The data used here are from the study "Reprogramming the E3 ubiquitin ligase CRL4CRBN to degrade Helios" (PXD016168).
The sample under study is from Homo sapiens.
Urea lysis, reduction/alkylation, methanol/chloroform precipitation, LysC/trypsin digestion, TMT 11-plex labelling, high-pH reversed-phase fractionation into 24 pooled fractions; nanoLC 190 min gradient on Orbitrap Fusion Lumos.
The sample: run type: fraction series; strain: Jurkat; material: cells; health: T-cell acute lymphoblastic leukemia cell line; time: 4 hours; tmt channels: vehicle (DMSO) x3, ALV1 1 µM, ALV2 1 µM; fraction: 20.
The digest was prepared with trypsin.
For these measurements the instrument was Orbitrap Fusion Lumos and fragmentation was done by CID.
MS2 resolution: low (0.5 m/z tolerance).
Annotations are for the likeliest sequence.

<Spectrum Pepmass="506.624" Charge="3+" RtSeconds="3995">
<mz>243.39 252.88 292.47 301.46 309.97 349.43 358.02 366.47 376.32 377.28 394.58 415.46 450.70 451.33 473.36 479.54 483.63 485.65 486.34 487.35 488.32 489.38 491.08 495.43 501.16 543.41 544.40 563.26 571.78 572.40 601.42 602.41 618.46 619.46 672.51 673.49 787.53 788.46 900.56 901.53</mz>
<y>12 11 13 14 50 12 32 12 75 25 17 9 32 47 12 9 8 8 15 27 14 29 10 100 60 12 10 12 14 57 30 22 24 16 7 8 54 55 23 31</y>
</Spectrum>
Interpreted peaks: 252.88: y(2)++; 309.97: y(3)++; 366.47: y(4)++; 376.32: y(1); 377.28: y(1) isotope; 394.58: b(5)++; 450.70: b(6)++; 486.34: y(2)-H2O; 487.35: y(2)-NH3; 543.41: b(3); 571.78: b(8)++; 601.42: y(3)-NH3; 618.46: y(3); 672.51: b(4); 787.53: b(5); 900.56: b(6)
Candidate: (tmt)-ALEEDLNQK(tmt) - confident, 99%
Chemical formula: C60[13C]8H114N14[15N]2O22
Calculated mass: 1516.8503 Da
Cleavages seen: 6 of 8
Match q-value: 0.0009
Species: Homo sapiens
Residues whose order the peaks leave open: A1-E3